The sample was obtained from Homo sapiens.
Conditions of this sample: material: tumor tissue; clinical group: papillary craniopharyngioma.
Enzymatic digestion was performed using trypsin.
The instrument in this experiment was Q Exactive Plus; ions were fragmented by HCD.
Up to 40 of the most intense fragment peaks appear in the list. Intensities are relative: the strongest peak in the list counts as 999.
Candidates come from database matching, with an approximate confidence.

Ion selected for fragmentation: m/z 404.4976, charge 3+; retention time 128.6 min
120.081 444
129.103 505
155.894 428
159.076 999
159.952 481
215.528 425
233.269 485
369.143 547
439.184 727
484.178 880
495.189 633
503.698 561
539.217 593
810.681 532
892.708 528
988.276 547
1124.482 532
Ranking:
1. DDFPELC(+57.02)C(+57.02)R, 0.60
Measured neutral mass: 1210.471 Da
Ions assigned: [(120.081, "imm. F"), (495.189, "y(3)")]